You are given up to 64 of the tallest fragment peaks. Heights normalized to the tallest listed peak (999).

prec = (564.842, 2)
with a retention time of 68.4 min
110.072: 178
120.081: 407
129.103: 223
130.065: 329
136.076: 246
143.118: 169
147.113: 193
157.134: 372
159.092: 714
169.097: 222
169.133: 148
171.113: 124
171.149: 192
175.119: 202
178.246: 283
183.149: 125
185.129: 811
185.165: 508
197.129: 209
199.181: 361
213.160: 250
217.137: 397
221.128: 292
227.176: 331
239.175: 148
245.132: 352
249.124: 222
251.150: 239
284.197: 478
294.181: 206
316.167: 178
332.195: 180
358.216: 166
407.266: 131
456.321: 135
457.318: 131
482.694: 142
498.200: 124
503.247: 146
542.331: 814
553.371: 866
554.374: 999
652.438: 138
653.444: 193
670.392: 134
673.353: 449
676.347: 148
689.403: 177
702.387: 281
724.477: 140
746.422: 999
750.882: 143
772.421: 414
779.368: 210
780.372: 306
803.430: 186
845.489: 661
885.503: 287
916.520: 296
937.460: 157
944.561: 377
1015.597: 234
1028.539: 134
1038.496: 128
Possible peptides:
1) IAVVGFPIANK: 0.75
2) LAVVGFPIANK: 0.20
Precursor neutral mass: 1127.669 Da
Matched peaks under the best match: F immonium = 120.081, y1-H2O = 129.103, y1 = 147.113, a2 = 157.134, b2 = 185.129, b3 = 284.197, y3 = 332.195, internal-FPI = 358.216, y5 = 542.331, y6 = 689.403, y7 = 746.422, y8 = 845.489, y9 = 944.561, y10 = 1015.597
Probable co-eluting peptide: LHGQEVDWAVPPVIK/3 at m/z 563.31, with b2 = 251.150, y4 = 456.321, y5 = 553.371, y6 = 652.438, b7 = 779.368

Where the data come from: The sample was obtained from Moorella thermoacetica ATCC 39073. The sample: strain: ATCC 39073. The proteins underwent trypsin digestion. Which instrument and fragmentation? Orbitrap Fusion Lumos and HCD.